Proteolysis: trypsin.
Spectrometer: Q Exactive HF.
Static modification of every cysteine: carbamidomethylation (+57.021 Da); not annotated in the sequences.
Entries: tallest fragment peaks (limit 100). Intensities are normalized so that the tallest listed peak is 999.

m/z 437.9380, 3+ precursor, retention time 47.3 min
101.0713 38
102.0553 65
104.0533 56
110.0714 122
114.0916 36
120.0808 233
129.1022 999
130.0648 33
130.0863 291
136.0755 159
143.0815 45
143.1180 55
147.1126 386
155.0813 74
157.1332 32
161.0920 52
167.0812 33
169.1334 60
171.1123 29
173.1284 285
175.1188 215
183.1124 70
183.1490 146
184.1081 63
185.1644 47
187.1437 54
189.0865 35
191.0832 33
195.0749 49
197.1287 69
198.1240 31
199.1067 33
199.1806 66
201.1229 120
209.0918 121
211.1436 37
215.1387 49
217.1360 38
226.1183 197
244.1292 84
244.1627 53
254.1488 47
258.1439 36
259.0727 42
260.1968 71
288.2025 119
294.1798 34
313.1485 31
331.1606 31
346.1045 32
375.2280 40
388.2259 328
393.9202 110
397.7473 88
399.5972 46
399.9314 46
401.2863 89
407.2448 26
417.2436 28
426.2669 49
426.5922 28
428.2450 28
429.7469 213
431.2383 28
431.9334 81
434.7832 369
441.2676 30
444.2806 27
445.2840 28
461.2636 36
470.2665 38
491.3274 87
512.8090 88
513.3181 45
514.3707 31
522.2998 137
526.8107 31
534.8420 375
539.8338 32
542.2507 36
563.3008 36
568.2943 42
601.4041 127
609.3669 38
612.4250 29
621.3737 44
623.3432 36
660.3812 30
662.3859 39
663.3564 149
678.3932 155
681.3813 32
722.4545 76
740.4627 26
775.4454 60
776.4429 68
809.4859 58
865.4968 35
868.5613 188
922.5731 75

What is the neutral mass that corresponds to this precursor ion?
A neutral mass of 1310.792 Da follows from (m/z − 1.00728) × 3.

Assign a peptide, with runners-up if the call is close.
1) DKSLPLREILK, 99%

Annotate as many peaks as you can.
147.1126 y1 +K, 260.1968 y2 +L, 187.1437 y3 2+ +I, 868.5613 y7, 434.7832 y7 2+, 491.3274 y8 2+ +L, 534.8420 y9 2+ +S, 399.5972 y10 3+ +K, 244.1292 b2 +DK, 331.1606 b3 +S, 470.2665 b8 2+, 526.8107 b9 2+ +I, 129.1022 y1-H2O, 130.0863 y1-NH3, 426.2669 y7-NH3 2+, 226.1183 b2-H2O, 313.1485 b3-H2O, 461.2636 b8-H2O 2+, 431.9334 precursor-H2O 3+, 722.4545 internal-PLREIL, 102.0553 E immonium, 399.9314 y10 3+ 13C